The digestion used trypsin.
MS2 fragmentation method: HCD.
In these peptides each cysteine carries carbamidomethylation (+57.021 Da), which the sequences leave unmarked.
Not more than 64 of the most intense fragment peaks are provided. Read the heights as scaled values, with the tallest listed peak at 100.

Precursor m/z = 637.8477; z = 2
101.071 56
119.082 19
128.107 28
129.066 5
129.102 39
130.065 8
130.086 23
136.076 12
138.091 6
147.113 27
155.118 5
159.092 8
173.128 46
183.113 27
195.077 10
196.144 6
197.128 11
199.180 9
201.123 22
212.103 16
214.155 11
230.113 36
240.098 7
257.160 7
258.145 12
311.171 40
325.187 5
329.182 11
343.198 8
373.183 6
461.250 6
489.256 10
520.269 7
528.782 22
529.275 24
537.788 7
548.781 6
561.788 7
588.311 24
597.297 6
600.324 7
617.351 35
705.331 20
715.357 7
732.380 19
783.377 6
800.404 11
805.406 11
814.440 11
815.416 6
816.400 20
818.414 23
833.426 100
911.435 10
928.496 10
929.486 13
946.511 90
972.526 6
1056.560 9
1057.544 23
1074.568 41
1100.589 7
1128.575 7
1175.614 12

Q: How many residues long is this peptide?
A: 10 residues in total.

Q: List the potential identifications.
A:
#1 VTQLTDRWQK (99%)

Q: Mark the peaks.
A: 147.113 is y1, 461.250 is y3, 617.351 is y4, 732.380 is y5, 833.426 is y6, 946.511 is y7, 1074.568 is y8, 537.788 is y8^2+, 1175.614 is y9, 588.311 is y9^2+, 201.123 is b2, 329.182 is b3, 814.440 is b7, 1128.575 is b9, 129.102 is y1-H2O, 130.086 is y1-NH3, 257.160 is y2-H2O, 258.145 is y2-NH3, 600.324 is y4-NH3, 715.357 is y5-NH3, 815.416 is y6-H2O, 816.400 is y6-NH3, 928.496 is y7-H2O, 929.486 is y7-NH3, 1056.560 is y8-H2O, 1057.544 is y8-NH3, 528.782 is y8-H2O^2+, 529.275 is y8-NH3^2+, 183.113 is b2-H2O, 311.171 is b3-H2O, 173.128 is a2, 1100.589 is a9, 212.103 is internal-TQ-H2O, 230.113 is internal-TQ, 325.187 is internal-TQL-H2O, 343.198 is internal-TQL, 373.183 is internal-TDR, 101.071 is immonium Q, 159.092 is immonium W

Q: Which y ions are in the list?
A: y1, y3, y4, y5, y6, y7, y8 and y9.

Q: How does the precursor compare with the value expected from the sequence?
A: The calculated m/z is 637.8462, so the error is +2.3 ppm.

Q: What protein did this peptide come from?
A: Desmoplakin (Dsp, E9Q557), residues 872 to 881.

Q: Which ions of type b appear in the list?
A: b2, b3, b7 and b9.